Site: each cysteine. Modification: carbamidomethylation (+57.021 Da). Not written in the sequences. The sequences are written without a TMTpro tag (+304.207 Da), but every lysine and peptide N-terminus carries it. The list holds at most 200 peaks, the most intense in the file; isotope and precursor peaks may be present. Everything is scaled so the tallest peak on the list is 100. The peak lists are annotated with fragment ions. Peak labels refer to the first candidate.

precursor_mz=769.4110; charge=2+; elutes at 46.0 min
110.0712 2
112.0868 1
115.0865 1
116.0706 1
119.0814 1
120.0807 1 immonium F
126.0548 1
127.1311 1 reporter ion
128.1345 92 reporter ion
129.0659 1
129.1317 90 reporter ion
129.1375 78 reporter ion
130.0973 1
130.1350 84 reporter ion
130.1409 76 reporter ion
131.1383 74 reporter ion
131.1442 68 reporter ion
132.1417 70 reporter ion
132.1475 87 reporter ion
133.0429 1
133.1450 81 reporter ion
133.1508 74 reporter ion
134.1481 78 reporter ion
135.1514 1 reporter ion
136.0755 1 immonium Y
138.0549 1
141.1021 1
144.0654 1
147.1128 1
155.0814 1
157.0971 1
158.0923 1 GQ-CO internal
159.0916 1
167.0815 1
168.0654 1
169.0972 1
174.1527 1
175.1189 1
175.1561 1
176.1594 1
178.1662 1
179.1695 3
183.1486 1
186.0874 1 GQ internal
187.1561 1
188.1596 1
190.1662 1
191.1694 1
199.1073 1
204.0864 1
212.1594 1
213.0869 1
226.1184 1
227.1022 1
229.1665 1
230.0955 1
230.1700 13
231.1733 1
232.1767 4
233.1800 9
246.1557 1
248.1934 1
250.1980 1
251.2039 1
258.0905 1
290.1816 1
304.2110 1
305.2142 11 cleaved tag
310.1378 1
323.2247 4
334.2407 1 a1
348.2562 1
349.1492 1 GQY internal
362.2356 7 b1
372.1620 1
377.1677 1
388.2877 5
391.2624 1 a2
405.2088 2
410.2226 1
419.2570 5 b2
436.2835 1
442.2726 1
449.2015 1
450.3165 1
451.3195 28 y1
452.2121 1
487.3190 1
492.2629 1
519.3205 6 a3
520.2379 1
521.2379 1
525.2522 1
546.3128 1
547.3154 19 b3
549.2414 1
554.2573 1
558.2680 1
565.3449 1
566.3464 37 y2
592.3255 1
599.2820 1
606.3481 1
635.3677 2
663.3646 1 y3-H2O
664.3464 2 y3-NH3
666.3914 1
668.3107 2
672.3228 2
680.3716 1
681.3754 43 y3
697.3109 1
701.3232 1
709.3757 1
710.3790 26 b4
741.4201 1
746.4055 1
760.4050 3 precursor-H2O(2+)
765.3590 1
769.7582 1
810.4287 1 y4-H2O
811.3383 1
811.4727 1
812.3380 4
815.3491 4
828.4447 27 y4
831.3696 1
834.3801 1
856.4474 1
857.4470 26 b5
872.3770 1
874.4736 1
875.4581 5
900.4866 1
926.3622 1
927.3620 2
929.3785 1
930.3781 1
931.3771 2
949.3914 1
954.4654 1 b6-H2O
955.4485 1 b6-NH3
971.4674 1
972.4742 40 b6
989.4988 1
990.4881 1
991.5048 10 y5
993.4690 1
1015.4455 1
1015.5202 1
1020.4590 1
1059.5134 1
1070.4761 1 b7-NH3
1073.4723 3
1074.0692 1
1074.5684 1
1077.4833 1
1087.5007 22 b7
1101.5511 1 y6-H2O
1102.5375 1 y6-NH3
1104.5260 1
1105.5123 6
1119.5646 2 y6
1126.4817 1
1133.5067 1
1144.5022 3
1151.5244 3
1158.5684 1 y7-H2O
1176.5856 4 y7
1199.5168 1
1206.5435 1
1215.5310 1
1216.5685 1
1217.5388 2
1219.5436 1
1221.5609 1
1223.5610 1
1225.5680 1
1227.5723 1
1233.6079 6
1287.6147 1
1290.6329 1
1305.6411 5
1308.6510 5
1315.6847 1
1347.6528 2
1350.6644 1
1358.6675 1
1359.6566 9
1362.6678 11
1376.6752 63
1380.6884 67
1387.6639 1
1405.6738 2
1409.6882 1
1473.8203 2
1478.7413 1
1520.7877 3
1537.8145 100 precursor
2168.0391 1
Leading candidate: GGQYFN(deam)DK
Certainty: very high
PTMs: deamidation on N6; Calculated mass: 1536.8070 Da; Share of listed intensity explained: 81%; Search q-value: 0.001; Protein: Synaptic vesicle glycoprotein 2A (Sv2a, Q02563); Position in protein: 508-515; Protein's organism: Rattus norvegicus; Observed mass: 1536.807 Da

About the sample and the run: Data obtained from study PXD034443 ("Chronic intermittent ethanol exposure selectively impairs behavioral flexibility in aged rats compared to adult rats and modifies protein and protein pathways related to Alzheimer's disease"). Derived from Rattus norvegicus. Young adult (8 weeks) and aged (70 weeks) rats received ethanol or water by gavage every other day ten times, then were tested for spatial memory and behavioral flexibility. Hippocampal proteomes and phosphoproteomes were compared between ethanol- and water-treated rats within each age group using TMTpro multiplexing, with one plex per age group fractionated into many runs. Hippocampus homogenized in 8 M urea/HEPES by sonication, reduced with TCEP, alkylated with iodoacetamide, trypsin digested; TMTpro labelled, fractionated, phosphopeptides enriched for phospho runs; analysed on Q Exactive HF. Recorded for this sample: material: hippocampus; time: aged (70 weeks old at start); tmt mix: ethanol gavage and water gavage rats; fraction: 22. Protease for the digest: trypsin. Which instrument? Q Exactive HF.